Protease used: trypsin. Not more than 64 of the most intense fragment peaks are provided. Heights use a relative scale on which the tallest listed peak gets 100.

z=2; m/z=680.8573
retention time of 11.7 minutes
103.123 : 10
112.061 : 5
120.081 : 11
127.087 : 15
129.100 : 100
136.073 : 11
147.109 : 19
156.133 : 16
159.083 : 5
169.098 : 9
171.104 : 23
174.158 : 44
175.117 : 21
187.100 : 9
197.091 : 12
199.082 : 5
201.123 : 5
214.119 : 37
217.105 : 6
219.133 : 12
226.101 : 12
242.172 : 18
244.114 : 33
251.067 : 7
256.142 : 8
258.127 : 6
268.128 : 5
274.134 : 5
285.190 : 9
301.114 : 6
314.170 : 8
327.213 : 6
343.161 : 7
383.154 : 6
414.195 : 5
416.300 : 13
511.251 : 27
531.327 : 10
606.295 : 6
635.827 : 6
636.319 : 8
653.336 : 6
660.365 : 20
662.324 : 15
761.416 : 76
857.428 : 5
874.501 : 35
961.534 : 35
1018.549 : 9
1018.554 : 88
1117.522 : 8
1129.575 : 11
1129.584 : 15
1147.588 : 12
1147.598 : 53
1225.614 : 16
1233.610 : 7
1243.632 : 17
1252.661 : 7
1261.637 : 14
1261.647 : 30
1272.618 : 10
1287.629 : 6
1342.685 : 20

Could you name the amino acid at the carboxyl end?
R, that is, arginine.

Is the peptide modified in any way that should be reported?
None to report.

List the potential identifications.
#1 VNEGSITEDLKR	confident, 99%

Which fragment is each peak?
{"y(1)": 175.117, "y(3)": 416.300, "y(4)": 531.327, "y(5)": 660.365, "y(6)": 761.416, "y(7)": 874.501, "y(8)": 961.534, "y(9)": 1018.554, "y(10)": 1147.598, "y(11)": 1261.637, "b(2)": 214.119, "b(3)": 343.161, "y(10)-H2O": 1129.584, "y(11)-H2O": 1243.632, "b(2)-NH3": 197.091, "b(4)-NH3": 383.154, "SI internal": 201.123, "NEG internal": 301.114}

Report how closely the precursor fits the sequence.
The calculated m/z comes out at 680.8570, for an error of +0.5 ppm.

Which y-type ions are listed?
y1, y3, y4, y5, y6, y7, y8, y9, y10 and y11.